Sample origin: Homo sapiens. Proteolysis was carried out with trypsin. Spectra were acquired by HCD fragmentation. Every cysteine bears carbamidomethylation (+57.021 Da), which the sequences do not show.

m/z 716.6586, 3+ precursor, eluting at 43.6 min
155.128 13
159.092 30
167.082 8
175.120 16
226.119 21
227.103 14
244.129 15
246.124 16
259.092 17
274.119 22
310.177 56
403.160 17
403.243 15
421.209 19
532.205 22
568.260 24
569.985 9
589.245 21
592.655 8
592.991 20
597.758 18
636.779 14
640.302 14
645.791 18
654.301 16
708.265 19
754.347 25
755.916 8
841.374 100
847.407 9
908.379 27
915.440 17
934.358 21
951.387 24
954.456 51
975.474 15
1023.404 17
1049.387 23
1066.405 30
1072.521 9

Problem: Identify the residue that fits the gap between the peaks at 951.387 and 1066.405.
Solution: The peaks are 115.018 apart, matching aspartate (D) with residue mass 115.027.

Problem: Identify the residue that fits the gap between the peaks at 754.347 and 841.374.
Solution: Difference 87.027, in line with serine (S) (residue mass 87.032).

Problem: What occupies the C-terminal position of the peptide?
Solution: Lysine, symbol K.

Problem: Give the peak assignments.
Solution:
* 310.18 = y2
* 568.26 = y4
* 754.35 = y5
* 841.37 = y6
* 954.46 = y7
* 708.27 = b5
* 951.39 = b7
* 1066.41 = b8
* 597.76 = b9 2+
* 654.30 = b10 2+
* 421.21 = y3-H2O
* 847.41 = y13-H2O 2+
* 934.36 = b7-NH3
* 1049.39 = b8-NH3
* 589.25 = b9-NH3 2+
* 645.79 = b10-NH3 2+
* 244.13 = internal-DK
* 246.12 = internal-SW-CO
* 259.09 = internal-EE
* 274.12 = internal-SW
* 403.16 = internal-SWE
* 532.21 = internal-SWEE
* 159.09 = imm(W)

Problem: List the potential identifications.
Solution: [Carbamyl]-DYDRDKDDKISWEEYK
P(correct): 99%

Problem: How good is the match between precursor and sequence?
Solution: Since the calculated m/z is 716.6554, the error works out to +4.5 ppm.

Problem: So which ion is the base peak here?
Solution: The peak at m/z 841.374 is y6: the last 6 residues (SWEEYK), charge 1+.

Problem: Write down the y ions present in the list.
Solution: y2, y4, y5, y6 and y7.